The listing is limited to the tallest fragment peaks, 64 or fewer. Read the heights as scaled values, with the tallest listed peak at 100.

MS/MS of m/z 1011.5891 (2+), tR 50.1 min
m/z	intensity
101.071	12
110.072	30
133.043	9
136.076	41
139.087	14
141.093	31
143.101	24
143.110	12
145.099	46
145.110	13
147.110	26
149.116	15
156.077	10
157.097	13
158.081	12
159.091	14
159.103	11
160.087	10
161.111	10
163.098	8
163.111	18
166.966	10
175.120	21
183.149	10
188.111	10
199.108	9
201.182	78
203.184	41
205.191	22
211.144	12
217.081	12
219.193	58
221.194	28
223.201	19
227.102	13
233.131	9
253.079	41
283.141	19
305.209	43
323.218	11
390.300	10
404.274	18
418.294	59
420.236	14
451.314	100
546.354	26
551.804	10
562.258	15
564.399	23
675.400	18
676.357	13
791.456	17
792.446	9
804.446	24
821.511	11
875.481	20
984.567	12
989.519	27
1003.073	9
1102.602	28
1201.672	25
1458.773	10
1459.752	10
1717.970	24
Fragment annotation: 451.314 y_1 | 564.399 y_2 | 821.511 y_4 | 418.294 b_1 | 546.354 b_2 | 675.400 b_3 | 804.446 b_4 | 875.481 b_5 | 989.519 b_6 | 1102.602 b_7 | 1201.672 b_8 | 1458.773 b_10 | 390.300 a_1 | 1003.073 precursor-NH3++ | 101.071 Q immonium
Candidate: [iTRAQ8plex]-LQEEANLVQELK[iTRAQ8plex]
ID confidence: confident, 99%
Formula: C75[13C]14H152N22[15N]2O28; Precursor error: +0.9 ppm; Matched intensity: 29%; Bond coverage: 10 of 11; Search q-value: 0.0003

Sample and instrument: The sample was obtained from Penaeus vannamei. Sample conditions: material: hepatopancreas; treatment: white spot syndrome virus infection; time: 12 h post infection. Proteolysis: trypsin. Instrument = Q Exactive HF.